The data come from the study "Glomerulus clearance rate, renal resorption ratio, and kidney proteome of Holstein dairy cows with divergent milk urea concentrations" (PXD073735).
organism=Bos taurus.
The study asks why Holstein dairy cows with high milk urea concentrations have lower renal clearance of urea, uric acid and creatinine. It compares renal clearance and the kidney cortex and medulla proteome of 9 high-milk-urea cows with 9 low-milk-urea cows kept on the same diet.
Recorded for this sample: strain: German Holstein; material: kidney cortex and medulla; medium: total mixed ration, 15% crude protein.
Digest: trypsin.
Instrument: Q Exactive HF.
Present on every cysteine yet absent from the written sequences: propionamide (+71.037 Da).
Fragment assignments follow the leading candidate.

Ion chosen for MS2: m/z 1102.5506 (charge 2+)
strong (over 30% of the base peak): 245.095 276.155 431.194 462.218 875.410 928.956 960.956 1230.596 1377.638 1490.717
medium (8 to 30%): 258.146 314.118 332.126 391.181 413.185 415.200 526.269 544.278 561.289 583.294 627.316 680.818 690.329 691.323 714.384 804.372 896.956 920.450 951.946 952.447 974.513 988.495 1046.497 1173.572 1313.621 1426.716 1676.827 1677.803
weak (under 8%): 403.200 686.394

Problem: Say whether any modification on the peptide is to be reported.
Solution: Yes, oxidation on M5 and oxidation on M9.

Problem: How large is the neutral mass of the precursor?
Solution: (m/z − 1.00728) × 2 = 2203.087 Da.

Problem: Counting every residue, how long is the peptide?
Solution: The peptide has 21 residues.

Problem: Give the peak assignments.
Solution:
* 276.155 = y2 +EK
* 391.181 = y3 +D
* 462.218 = y4 +A
* 561.289 = y5 +V
* 690.329 = y6 +E
* 804.372 = y7 +N
* 875.410 = y8 +A
* 988.495 = y9 +I
* 1173.572 = y11 +AN
* 1230.596 = y12 +G
* 1377.638 = y13 +M(+15.99)
* 1490.717 = y14 +L
* 1676.827 = y16 +SV
* 960.956 = y18++ +PM(+15.99)
* 714.384 = b7
* 974.513 = b9 +LM(+15.99)
* 258.146 = y2-H2O
* 1426.716 = y14-CH4SO
* 928.956 = y18-CH4SO++
* 951.946 = y18-H2O++
* 952.447 = y18-NH3++
* 686.394 = a7
* 245.095 = int. PM(+15.99)
* 314.118 = int. PM(+15.99)S-H2O
* 332.126 = int. PM(+15.99)S
* 415.200 = int. GIPM(+15.99)
* 431.194 = int. PM(+15.99)SV
* 544.278 = int. PM(+15.99)SVL

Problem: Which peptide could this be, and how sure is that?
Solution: {"LGIPM(+15.99)SVLM(+15.99)GANIANEVADEK": "high"}

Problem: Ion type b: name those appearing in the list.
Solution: b7 and b9.